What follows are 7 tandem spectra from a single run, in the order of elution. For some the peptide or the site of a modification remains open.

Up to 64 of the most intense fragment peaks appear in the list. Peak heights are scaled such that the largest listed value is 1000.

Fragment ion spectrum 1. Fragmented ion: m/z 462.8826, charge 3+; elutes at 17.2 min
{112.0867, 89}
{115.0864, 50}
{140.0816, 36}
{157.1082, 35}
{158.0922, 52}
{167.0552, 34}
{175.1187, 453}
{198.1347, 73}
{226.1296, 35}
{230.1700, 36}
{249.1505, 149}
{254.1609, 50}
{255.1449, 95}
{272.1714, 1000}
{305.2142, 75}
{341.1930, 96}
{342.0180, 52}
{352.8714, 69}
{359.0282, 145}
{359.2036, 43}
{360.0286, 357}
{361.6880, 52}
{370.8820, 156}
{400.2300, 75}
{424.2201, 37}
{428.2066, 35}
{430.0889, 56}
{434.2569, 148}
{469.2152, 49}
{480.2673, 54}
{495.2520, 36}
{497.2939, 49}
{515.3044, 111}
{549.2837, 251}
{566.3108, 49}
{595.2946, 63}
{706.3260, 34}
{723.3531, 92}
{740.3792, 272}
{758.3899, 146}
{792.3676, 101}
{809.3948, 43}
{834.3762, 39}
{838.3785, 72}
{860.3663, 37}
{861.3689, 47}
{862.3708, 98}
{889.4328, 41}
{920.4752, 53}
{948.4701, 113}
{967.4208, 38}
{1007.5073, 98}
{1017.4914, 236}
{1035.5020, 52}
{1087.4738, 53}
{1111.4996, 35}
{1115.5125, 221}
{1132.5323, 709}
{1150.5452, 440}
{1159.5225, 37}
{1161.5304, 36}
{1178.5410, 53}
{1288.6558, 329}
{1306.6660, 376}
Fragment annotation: {"y1+ +R": 175.1187, "y2+ +P": 272.1714, "b1+ +(tmtpro)-E": 434.2569, "b2+ +D": 549.2837, "b4+ +QD": 792.3676, "b5+ +R": 948.4701, "y1-H2O+": 157.1082, "y1-NH3+": 158.0922, "y2-H2O+": 254.1609, "y2-NH3+": 255.1449, "y3-H3PO4+": 341.1930, "y4-H3PO4+": 497.2939, "y4-H3PO4++": 249.1505, "y6-H3PO4+": 740.3792, "y7-H3PO4++": 428.2066, "b6-H3PO4+": 1017.4914, "a5+": 920.4752, "imm. R-NH3": 112.0867, "whole tag": 305.2142}
Likeliest peptide: (tmtpro)-EDQDRS(ph)PR (99%)

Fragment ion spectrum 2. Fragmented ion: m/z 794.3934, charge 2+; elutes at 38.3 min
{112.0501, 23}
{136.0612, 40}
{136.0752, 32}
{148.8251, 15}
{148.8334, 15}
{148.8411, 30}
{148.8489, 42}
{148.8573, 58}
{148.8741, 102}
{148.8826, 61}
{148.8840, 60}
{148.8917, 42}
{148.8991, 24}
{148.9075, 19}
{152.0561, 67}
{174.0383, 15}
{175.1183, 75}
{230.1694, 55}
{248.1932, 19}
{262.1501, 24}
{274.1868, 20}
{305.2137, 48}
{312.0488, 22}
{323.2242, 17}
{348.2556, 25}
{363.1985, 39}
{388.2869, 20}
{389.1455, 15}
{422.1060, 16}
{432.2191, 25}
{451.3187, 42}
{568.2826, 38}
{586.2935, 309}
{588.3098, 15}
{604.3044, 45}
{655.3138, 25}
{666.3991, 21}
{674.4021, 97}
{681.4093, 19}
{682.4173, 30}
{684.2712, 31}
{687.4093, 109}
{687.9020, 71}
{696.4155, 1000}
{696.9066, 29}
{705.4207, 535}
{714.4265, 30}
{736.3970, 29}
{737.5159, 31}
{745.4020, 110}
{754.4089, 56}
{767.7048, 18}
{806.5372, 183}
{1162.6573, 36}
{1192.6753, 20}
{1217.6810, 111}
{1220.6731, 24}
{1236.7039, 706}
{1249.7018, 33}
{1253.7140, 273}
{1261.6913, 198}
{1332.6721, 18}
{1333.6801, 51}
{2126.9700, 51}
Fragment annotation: {"y1+ +R": 175.1183, "y2+ +S": 262.1501, "y3+ +T": 363.1985, "y6+ +PGS(ph)": 684.2712, "b1+ +(tmtpro)-K(tmtpro)": 737.5159, "y4-H3PO4+": 432.2191, "y6-H3PO4+": 586.2935, "b2-H3PO4+": 806.5372, "b6-NH3++": 655.3138, "p-H3PO4++": 745.4020, "whole tag": 305.2137}
Likeliest peptide: (tmtpro)-K(tmtpro)S(ph)PGS(ph)TSR (98%)

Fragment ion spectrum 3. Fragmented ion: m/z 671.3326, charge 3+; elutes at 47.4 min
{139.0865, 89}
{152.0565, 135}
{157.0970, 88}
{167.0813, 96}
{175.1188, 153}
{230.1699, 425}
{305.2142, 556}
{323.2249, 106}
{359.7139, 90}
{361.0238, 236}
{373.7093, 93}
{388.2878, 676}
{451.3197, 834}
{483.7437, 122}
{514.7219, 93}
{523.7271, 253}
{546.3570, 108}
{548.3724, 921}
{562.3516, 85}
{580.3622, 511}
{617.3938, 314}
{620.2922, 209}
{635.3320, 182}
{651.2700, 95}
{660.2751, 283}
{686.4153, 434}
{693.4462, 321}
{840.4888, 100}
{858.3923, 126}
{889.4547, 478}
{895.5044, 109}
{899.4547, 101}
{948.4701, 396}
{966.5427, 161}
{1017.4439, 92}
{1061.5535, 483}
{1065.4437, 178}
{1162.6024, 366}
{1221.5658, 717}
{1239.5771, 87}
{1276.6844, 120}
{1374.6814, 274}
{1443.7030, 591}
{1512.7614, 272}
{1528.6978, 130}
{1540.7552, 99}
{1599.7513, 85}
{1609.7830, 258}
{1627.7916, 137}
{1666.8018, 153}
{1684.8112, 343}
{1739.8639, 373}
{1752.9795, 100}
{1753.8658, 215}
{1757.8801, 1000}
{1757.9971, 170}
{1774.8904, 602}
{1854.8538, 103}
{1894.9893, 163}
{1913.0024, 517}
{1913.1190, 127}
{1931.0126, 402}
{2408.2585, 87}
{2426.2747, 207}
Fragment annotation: {"y1+ +K(tmtpro)": 451.3197, "y2+ +E": 580.3622, "y3+ +I": 693.4462, "y5+ +SD": 895.5044, "y6+ +A": 966.5427, "b6++": 523.7271, "b9++ +ASD": 660.2751, "y2-H2O+": 562.3516, "b4-H3PO4++": 373.7093, "b6-H3PO4+": 948.4701, "b6-H2O++": 514.7219, "b9-H3PO4+": 1221.5658, "b9-H2O++": 651.2700, "whole tag": 305.2142}
Likeliest peptide: (tmtpro)-SRS(ph)ESDASDIEK(tmtpro) (50%); or (tmtpro)-S(ph)RSESDASDIEK(tmtpro) (40%); or (tmtpro)-SRSES(ph)DASDIEK(tmtpro) (5%)
Same sequence; the site is what is uncertain.

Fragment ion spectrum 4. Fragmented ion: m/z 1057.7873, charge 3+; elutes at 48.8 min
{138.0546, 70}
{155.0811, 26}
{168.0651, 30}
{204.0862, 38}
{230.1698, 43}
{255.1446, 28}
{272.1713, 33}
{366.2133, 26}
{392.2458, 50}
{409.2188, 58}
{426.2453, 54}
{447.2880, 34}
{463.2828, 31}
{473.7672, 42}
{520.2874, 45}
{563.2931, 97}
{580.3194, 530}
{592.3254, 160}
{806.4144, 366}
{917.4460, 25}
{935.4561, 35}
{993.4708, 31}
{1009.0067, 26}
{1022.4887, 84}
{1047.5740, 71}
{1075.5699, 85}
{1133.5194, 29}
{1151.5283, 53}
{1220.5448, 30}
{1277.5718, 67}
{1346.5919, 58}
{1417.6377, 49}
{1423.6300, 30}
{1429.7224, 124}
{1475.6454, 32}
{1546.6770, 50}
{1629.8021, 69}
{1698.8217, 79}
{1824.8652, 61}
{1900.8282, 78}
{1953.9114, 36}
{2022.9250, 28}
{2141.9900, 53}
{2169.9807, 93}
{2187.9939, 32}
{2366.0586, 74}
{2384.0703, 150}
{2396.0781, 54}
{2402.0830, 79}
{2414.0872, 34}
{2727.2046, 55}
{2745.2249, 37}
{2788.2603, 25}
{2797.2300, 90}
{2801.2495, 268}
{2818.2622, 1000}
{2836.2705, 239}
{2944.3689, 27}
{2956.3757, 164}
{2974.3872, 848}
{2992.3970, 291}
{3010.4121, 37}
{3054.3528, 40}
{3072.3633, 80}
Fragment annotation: {"y2+ +PR": 272.1713, "y4+ +PG": 426.2453, "y6+ +PG": 580.3194, "y8+ +PE": 806.4144, "y9+ +E": 935.4561, "y10+ +S": 1022.4887, "y11+ +E": 1151.5283, "b1+ +(tmtpro)-S": 392.2458, "b2+ +A": 463.2828, "b3+ +E": 592.3254, "b6++ +PTR": 473.7672, "b7+ +E": 1075.5699, "b11+": 1429.7224, "b13+ +AE": 1629.8021, "y2-NH3+": 255.1446, "y4-NH3+": 409.2188, "y6-NH3+": 563.2931, "y9-H2O+": 917.4460, "y11-H2O+": 1133.5194, "y12-H3PO4+": 1220.5448, "y13-H3PO4+": 1277.5718, "b14-H3PO4+": 1698.8217, "a7+": 1047.5740}
Likeliest peptide: (tmtpro)-SAEPTREPGAEAES(ph)GS(ph)ESEPEPGPGPR (99%)

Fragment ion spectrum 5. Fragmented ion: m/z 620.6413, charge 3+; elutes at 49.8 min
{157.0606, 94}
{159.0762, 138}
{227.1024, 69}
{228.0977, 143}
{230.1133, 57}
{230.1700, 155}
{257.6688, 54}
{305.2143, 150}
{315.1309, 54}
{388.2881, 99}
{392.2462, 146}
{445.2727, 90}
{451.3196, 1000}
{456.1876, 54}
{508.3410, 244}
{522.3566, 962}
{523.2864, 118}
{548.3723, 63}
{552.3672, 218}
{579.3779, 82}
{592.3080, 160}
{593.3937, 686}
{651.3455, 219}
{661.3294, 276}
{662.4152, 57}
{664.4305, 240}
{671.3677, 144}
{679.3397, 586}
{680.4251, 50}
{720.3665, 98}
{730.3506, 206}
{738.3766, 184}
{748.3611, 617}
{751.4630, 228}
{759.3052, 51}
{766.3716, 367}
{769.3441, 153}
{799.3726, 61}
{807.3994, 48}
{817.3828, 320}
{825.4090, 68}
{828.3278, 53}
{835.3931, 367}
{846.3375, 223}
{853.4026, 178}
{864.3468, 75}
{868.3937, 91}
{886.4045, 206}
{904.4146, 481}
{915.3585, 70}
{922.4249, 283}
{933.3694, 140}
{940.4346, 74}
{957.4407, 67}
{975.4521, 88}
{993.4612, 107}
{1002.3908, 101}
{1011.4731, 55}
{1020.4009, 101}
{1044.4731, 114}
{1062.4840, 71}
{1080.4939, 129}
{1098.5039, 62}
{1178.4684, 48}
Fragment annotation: {"y1+ +K(tmtpro)": 451.3196, "y2+ +A": 522.3566, "y3+ +A": 593.3937, "y4+ +A": 664.4305, "y5+ +S": 751.4630, "b1+ +(tmtpro)-S": 392.2462, "b2+ +M": 523.2864, "b5+ +S(ph)SS": 864.3468, "b3-H3PO4+": 592.3080, "b4-H3PO4+": 679.3397, "b4-H2O+": 759.3052, "b5-H3PO4+": 766.3716, "b5-H2O+": 846.3375, "b6-H3PO4+": 853.4026, "b6-H2O+": 933.3694, "b7-H3PO4+": 940.4346, "b7-H2O+": 1020.4009, "b8-H3PO4+": 1011.4731, "b9-H3PO4+": 1098.5039, "b9-H2O+": 1178.4684, "int. SA": 159.0762, "int. ASA": 230.1133, "whole tag": 305.2143}
Likeliest peptide: (tmtpro)-SMS(ph)SSSSASAAAK(tmtpro) (90%); or (tmtpro)-SMSS(ph)SSSASAAAK(tmtpro) (5%)
Same sequence; the site is what is uncertain.

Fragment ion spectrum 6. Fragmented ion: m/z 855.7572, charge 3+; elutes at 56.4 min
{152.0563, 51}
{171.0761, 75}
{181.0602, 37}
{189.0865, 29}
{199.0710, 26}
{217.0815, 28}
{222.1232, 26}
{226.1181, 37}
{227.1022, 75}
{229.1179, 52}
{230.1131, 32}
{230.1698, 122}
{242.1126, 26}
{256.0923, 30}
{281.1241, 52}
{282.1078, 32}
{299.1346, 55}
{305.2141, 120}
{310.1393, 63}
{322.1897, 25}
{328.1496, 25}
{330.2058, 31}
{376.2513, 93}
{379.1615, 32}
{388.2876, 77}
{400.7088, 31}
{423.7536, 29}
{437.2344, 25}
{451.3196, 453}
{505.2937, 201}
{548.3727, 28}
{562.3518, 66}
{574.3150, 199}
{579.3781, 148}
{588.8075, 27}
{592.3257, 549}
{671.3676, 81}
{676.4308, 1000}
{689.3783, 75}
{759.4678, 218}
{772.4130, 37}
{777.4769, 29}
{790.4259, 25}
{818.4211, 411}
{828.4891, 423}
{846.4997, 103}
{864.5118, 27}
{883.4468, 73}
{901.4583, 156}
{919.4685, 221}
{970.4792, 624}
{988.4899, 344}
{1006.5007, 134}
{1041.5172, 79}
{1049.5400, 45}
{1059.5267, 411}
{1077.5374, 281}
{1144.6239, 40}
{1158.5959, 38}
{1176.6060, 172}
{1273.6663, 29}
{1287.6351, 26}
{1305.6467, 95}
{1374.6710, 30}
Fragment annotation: {"y1+ +K(tmtpro)": 451.3196, "y2+ +Q": 579.3781, "y3+ +P": 676.4308, "y4+ +T": 777.4769, "y5+ +S": 864.5118, "b1+ +(tmtpro)-A": 376.2513, "b2+ +E": 505.2937, "b3+ +S": 592.3257, "b4+ +P": 689.3783, "b5+ +E": 818.4211, "b6+ +T": 919.4685, "b7+ +S": 1006.5007, "b8+ +A": 1077.5374, "b9+ +V": 1176.6060, "b10+ +E": 1305.6467, "y2-NH3+": 562.3518, "y3-NH3++": 330.2058, "y4-H2O+": 759.4678, "y5-H2O+": 846.4997, "y5-H2O++": 423.7536, "b3-H2O+": 574.3150, "b4-H2O+": 671.3676, "b6-H2O+": 901.4583, "b7-H2O+": 988.4899, "b8-H2O+": 1059.5267, "b9-H2O+": 1158.5959, "b10-H2O+": 1287.6351, "b11-H3PO4+": 1374.6710, "a5+": 790.4259, "a8+": 1049.5400, "int. TS-H2O": 171.0761, "int. TS": 189.0865, "int. ES-H2O": 199.0710, "int. ES": 217.0815, "int. PQ": 226.1181, "int. PE": 227.1022, "int. VE": 229.1179, "int. TQ": 230.1131, "int. PET-H2O": 310.1393, "int. PET": 328.1496, "whole tag": 305.2141}
Likeliest peptide: (tmtpro)-AESPETSAVES(ph)TQSTPQK(tmtpro) (40%); or (tmtpro)-AESPETSAVESTQST(ph)PQK(tmtpro) (25%); or (tmtpro)-AESPETSAVESTQS(ph)TPQK(tmtpro) (20%); or (tmtpro)-AESPETSAVEST(ph)QSTPQK(tmtpro) (15%)
Same sequence; the site is what is uncertain.

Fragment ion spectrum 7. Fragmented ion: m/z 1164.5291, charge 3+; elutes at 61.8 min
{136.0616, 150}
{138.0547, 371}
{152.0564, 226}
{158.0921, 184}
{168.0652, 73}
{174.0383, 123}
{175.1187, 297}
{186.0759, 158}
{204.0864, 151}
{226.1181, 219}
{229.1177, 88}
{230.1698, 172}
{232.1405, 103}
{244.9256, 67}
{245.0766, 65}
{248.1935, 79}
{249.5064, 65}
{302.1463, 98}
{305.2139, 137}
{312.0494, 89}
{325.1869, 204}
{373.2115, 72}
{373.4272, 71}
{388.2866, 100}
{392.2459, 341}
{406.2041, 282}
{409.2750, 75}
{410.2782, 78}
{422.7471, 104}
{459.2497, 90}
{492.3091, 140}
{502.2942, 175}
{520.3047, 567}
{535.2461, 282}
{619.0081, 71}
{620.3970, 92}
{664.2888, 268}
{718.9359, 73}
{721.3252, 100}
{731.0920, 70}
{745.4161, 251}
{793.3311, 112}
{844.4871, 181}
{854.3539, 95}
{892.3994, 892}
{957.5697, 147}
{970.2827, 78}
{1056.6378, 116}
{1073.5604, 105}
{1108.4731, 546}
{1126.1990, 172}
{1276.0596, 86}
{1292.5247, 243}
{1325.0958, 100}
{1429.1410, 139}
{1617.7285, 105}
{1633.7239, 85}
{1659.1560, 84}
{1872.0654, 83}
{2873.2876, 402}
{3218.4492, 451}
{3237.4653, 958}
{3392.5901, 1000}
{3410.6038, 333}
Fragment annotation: {"y1+ +R": 175.1187, "y2+ +G": 232.1405, "y4+ +SS": 406.2041, "y5+ +E": 535.2461, "y6+ +E": 664.2888, "y7+ +E": 793.3311, "y8+ +V": 892.3994, "y10+ +TD": 1108.4731, "b1+ +(tmtpro)-S": 392.2459, "b2+ +Q": 520.3047, "b4+ +PQ": 745.4161, "b5+ +V": 844.4871, "b6+ +L": 957.5697, "b7+ +V": 1056.6378, "y1-NH3+": 158.0921, "y3-NH3+": 302.1463, "y12-H3PO4+": 1292.5247, "y16-H3PO4++": 854.3539, "y25-H3PO4++": 1325.0958, "b2-H2O+": 502.2942, "a2+": 492.3091, "int. QP": 226.1181, "int. VE": 229.1177, "int. PQV": 325.1869, "whole tag": 305.2139}
Likeliest peptide: (tmtpro)-SQPQVLVEQSQSASGRDS(ph)DTDVEEESSGR (85%); or (tmtpro)-SQPQVLVEQSQSAS(ph)GRDSDTDVEEESSGR (10%)
Same sequence; the site is what is uncertain.

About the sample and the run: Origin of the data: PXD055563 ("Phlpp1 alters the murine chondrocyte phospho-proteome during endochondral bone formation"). The sample was sourced from Mus musculus. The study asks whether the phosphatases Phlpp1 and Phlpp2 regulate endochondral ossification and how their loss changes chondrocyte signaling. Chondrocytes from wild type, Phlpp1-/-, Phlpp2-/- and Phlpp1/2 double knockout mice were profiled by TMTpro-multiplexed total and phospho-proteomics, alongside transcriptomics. Sample details: material: chondrocytes; extract: phosphopeptide enriched (Fe-NTA); fraction: 09. Digestion: trypsin. The measurements were made on Orbitrap Fusion Lumos.